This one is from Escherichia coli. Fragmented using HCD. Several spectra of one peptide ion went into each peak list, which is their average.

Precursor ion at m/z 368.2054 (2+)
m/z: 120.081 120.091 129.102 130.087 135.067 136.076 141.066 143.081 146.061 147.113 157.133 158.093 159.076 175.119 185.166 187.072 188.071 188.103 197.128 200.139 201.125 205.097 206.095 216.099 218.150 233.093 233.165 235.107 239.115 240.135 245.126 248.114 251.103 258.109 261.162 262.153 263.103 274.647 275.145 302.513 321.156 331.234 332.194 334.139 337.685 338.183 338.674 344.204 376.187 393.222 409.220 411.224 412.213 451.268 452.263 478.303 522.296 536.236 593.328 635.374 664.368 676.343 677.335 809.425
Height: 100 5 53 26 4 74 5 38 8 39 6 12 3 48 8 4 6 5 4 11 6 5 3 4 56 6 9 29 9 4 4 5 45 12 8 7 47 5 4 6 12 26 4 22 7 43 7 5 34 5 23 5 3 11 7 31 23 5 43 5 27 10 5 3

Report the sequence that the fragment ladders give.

In neutral form, the 2+ precursor at m/z 368.2054 has a mass of 734.396 Da.

y ladder as read from the C-terminus, with water plus a proton (19.018) as the base:
y1 147.113: +128.095 = K
y2 218.150: +71.037 = A
y3 331.234: +113.084 = L/I
y4 478.303: +147.069 = F
y5 593.328: +115.025 = D
y6 664.368: +71.040 = A
What is left from the last y ion to MH+: 71.04 = A

The b-ion series, read from the N-terminus, with a start of 1.007 (one proton):
b2 143.081: +142.074 = maybe A + A
b3 258.109: +115.028 = D

Calculated mass 734.396 Da; matched peptide AADFLAK. Telling L from I takes more than these masses.

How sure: very strong, 99%
Identified fragments:
immonium F: 120.08
y1-H2O: 129.10
y1-NH3: 130.09
b2: 143.08
y1: 147.11
y2-H2O: 200.14
y2-NH3: 201.13
y2: 218.15
b3: 258.11
y3: 331.23
int. FLA: 332.19
int. ADF: 334.14
int. DFL: 376.19
y4: 478.30
y5: 593.33
y6: 664.37